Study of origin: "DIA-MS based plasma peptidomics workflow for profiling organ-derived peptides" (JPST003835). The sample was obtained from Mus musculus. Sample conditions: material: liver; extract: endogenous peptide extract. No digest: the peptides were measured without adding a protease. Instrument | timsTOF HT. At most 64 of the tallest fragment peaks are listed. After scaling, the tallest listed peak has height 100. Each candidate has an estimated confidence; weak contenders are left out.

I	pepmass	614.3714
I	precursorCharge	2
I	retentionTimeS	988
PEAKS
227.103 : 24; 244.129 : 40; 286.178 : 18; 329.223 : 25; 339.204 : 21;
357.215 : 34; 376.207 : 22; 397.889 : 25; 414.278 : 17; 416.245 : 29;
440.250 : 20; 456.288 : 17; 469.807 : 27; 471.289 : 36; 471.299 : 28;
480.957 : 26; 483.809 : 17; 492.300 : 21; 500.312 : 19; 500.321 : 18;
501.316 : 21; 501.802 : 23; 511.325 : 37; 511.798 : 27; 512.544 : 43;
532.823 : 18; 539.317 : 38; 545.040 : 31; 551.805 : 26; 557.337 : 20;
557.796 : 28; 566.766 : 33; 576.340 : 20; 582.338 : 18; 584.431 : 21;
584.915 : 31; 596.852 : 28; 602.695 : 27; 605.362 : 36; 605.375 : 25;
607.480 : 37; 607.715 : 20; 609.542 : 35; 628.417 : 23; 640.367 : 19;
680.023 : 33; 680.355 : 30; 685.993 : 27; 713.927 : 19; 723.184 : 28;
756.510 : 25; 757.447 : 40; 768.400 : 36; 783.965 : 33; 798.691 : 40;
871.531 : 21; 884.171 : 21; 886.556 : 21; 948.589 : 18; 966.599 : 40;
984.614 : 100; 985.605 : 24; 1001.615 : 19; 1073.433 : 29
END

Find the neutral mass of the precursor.
Subtract 1.00728 from the m/z and multiply the result by 2: 1226.728 Da.

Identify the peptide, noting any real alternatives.
EVKTVTVKVPQ [0.99]

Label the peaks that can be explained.
227.103: y2-NH3 | 244.129: y2 | 329.223: a3 | 339.204: b3-H2O | 357.215: b3 | 440.250: b4-H2O | 471.289: y4 | 483.809: b9-H2O++ | 500.312: y9++ | 532.823: b10-NH3++ | 539.317: b5-H2O | 557.337: b5 | 605.362: precursor-H2O++ | 640.367: b6-H2O | 757.447: b7 | 871.531: y8 | 966.599: b9-H2O | 984.614: b9